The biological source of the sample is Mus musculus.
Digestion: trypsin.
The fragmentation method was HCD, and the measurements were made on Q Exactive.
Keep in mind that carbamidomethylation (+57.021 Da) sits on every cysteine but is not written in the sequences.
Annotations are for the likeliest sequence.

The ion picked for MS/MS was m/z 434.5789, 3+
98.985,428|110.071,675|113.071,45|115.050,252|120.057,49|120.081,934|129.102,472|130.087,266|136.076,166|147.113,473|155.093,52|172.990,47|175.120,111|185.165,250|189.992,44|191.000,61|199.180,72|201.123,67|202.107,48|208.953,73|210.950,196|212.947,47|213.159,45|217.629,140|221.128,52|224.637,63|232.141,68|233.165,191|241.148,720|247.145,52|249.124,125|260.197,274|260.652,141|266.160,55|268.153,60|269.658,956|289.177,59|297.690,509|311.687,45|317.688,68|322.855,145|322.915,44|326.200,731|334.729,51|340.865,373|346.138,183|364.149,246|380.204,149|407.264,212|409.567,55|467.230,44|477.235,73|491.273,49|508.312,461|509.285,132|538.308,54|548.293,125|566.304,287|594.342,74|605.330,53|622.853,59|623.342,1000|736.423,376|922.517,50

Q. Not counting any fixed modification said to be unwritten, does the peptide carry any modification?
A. Yes, this peptide has a diglycine remnant of ubiquitin on K2.

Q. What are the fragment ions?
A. 623.342 y5; 120.081 Imm-F; 110.071 Imm-H; 147.113 y1; 129.102 y1-18; 508.312 y4; 736.423 y6; 566.304 b4; 260.197 y2; 130.087 y1-17; 364.149 int DTF; 407.264 y3; 346.138 int DTF-18; 380.204 b2; 548.293 b4-18; 477.235 int LDTF; 538.308 a4; 605.330 y5-18; 922.517 y8

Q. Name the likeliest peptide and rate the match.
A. HK[GG]SVLDTFLK
Confidence: confident

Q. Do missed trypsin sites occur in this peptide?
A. No, none.

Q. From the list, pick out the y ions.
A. y1, y2, y3, y4, y5, y6 and y8.

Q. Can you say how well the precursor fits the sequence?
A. Taking 434.5786 as the calculated m/z, the error equals +0.7 ppm.